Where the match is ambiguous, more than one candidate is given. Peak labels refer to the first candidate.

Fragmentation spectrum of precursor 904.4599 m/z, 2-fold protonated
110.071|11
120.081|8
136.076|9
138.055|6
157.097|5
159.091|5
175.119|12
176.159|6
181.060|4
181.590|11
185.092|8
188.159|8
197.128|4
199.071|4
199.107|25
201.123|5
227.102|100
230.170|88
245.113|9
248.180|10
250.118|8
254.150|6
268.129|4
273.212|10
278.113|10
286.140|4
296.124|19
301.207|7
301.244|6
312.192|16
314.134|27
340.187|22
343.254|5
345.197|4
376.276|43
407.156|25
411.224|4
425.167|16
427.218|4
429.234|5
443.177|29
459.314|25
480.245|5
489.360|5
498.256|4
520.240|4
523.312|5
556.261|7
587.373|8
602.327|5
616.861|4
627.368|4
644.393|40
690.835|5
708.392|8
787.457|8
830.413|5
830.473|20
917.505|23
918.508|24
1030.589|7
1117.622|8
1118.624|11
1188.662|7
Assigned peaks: 376.276 = y1 +K[TMT6plex]; 523.312 = y2 +M[Oxidation]; 708.392 = y4 +GQ; 314.134 = b3 +[Acetyl]-SSP; 443.177 = b4 +E; 556.261 = b5 +I; 459.314 = y2-CH4SO; 587.373 = y3-CH4SO; 644.393 = y4-CH4SO; 830.473 = y5-CH4SO; 917.505 = y6-CH4SO; 1030.589 = y7-CH4SO; 1117.622 = y8-CH4SO; 1188.662 = y9-CH4SO; 199.071 = b2-H2O; 296.124 = b3-H2O; 425.167 = b4-H2O; 286.140 = a3; 159.091 = W immonium; 230.170 = intact tag; 918.508 = y6-CH4SO iso1
First choice: [Acetyl]-SSPEIASLSWGQM[Oxidation]K[TMT6plex]
Match probability: 90%
Alternative assignments: none found
Mods: acetylation on the N-terminus, oxidation on M13 and a TMT 6/10/11-plex tag on K14 | Formula: C76[13C]4H127N18[15N]O26S | Calculated mass: 1806.9025 Da | Backbone bonds with an ion: 6 of 13 | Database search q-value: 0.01 | Organism: Sus scrofa | Stretches of unproven order: S1-P3, A6-W10, G11-Q12

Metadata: The sample was taken from Sus scrofa domesticus. enzyme=trypsin. MS/MS on Orbitrap Fusion Lumos, fragmentation by HCD.